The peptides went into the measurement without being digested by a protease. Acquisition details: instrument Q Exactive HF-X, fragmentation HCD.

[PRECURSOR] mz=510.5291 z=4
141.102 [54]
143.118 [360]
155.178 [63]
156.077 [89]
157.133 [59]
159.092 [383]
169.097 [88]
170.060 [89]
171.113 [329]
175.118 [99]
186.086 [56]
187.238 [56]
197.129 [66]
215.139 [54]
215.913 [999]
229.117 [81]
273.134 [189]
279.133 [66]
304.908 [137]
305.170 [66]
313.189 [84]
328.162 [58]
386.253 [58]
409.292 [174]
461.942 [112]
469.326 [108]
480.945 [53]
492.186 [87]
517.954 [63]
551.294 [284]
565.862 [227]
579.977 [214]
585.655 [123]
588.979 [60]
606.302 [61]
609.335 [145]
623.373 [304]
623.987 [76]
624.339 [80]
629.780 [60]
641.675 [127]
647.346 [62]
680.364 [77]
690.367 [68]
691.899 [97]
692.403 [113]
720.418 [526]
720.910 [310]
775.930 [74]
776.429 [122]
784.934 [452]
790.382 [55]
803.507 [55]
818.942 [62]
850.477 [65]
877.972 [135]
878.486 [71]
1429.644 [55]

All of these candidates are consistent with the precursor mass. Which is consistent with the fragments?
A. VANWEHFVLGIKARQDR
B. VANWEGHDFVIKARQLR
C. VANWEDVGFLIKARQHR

B = VANWEGHDFVIKARQLR. Number of matched b and y ions: 7 for A, 12 for B and 7 for C.

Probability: 99%
Peaks accounted for: 175.118 (y1), 215.139 (y5^3), 386.253 (y6^2), 565.862 (y9^2), 623.373 (y10^2), 691.899 (y11^2), 720.418 (y12^2), 784.934 (y13^2), 877.972 (y14^2), 585.655 (y14^3), 647.346 (y16^3), 171.113 (b2), 775.930 (y13-18^2), 776.429 (y13-17^2), 143.118 (a2), 680.364 (precursor^3), 186.086 (AN internal), 469.326 (IKAR internal), 159.092 (imm. W), 692.403 (y11^2+i)